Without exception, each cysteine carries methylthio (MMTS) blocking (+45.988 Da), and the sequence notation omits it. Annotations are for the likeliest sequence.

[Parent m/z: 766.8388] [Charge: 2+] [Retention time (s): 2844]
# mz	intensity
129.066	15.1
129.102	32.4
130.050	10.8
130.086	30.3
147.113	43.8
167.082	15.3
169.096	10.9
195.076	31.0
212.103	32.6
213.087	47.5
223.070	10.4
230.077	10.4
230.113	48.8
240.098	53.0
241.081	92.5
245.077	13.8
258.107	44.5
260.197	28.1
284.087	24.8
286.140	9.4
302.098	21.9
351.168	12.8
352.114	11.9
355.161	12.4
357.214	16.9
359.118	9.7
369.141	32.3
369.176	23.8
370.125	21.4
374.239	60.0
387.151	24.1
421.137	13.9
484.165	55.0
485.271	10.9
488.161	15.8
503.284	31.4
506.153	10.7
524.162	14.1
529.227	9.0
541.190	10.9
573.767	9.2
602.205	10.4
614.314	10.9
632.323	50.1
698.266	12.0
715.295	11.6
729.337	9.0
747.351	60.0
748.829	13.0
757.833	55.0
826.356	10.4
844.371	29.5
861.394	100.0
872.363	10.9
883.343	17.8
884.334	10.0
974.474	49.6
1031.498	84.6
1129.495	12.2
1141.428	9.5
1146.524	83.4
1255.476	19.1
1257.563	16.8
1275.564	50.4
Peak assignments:
- 147.113: y1 +K
- 260.197: y2 +L
- 374.239: y3 +N
- 503.284: y4 +E
- 632.323: y5 +E
- 747.351: y6 +D
- 861.394: y7 +N
- 974.474: y8 +L
- 1031.498: y9 +G
- 1146.524: y10 +N(+0.98)
- 573.767: y10(2+)
- 1275.564: y11 +E
- 258.107: b2 +QE
- 387.151: b3 +E
- 129.102: y1-H2O
- 130.086: y1-NH3
- 357.214: y3-NH3
- 485.271: y4-H2O
- 614.314: y5-H2O
- 729.337: y6-H2O
- 844.371: y7-NH3
- 1129.495: y10-NH3
- 1257.563: y11-H2O
- 240.098: b2-H2O
- 241.081: b2-NH3
- 369.141: b3-H2O
- 370.125: b3-NH3
- 484.165: b4-H2O
- 541.190: b5-H2O
- 883.343: b8-H2O
- 1141.428: b10-H2O
- 1255.476: b11-H2O
- 230.113: a2
- 757.833: parent-H2O(2+)
- 230.077: internal ND
- 245.077: internal EN(+0.98)
- 284.087: internal EN(+0.98)G-H2O
- 286.140: internal N(+0.98)GL
- 302.098: internal EN(+0.98)G
- 359.118: internal NDE
- 488.161: internal NDEE
First choice: QEEN(+0.98)GLNDEENLK - confident, 99%
Modified residues: deamidation on N4 | Monoisotopic mass: 1531.6638 Da | Intensity explained: 80% | Observed mass: 1531.663 Da | Order not fixed by the main ion series: Q1-E2

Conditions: Sample: Marchantia polymorpha. Cleavage enzyme: trypsin. These are HCD spectra acquired on Orbitrap Exploris 480.